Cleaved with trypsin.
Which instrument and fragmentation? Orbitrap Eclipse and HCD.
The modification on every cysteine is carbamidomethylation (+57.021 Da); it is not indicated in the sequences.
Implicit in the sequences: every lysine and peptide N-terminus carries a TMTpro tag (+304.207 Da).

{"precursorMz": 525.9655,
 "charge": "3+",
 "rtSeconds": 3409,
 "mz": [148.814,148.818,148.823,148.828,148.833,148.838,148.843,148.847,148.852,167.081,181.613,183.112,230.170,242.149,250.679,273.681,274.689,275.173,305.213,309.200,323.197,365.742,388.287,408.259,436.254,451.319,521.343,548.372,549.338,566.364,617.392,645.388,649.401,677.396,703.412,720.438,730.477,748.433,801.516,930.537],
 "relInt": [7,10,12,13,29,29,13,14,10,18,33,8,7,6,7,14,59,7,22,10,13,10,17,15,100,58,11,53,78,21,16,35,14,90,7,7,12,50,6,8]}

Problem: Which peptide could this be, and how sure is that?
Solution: MLQAIS(ph)PK (strong, 90%); MLQALS(ph)PK (very weak, 5%)

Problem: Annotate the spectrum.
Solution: 436.25 [b1]; 677.40 [b3]; 549.34 [b2]; 274.69 [y2 2+]; 451.32 [y1]; 548.37 [y2]; 748.43 [b4]; 305.21 [whole tag]; 617.39 [y3-H3PO4]; 408.26 [a1]; 649.40 [a3]; 730.48 [y4-H3PO4]; 521.34 [a2]; 309.20 [y3-H3PO4 2+]; 365.74 [y4-H3PO4 2+]; 930.54 [b6-H3PO4]; 720.44 [a4]; 801.52 [y5-H3PO4]; 242.15 [internal LQ]

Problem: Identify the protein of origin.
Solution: Choline-phosphate cytidylyltransferase A (PCYT1A, P49585), residues 310 to 317; it is shared, with other genes numbering 1.

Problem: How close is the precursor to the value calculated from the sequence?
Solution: Calculated m/z: 525.9657; error: -0.4 ppm.

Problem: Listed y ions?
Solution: y1 and y2.

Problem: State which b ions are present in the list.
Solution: b1, b2, b3 and b4.